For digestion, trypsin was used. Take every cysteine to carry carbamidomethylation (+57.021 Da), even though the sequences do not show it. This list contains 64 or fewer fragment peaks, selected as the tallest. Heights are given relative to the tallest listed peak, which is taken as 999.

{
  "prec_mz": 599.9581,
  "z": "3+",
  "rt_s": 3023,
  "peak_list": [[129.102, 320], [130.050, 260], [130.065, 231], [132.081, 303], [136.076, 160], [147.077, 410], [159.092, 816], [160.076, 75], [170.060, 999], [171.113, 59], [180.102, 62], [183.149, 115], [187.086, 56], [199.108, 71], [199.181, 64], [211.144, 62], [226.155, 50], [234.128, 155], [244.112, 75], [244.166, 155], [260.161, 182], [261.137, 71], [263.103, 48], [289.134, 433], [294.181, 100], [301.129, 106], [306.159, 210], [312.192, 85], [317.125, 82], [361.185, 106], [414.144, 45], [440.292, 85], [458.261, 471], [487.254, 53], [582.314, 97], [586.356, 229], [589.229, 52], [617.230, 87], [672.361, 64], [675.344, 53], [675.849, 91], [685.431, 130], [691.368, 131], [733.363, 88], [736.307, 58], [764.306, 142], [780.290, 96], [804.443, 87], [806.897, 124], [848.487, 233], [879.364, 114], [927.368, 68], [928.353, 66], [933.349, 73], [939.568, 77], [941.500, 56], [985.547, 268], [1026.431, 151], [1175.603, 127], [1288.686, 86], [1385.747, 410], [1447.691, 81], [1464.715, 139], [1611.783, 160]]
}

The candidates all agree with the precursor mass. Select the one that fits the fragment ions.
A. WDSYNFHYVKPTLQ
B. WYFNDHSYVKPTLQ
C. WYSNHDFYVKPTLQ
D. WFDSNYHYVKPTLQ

D; WFDSNYHYVKPTLQ. The b and y ion matches total 8 for A, 7 for B, 7 for C and 10 for D.

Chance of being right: 99%
Peaks accounted for:
  130.050 y1-17
  136.076 immonium Y
  147.077 y1
  159.092 immonium W
  260.161 y2
  294.181 internal PTL-18
  306.159 a2
  312.192 internal PTL
  458.261 y4
  586.356 y5
  675.344 y11^2
  685.431 y6
  848.487 y7
  933.349 b7-17
  985.547 y8
  1447.691 y12-17
  1464.715 y12
  1611.783 y13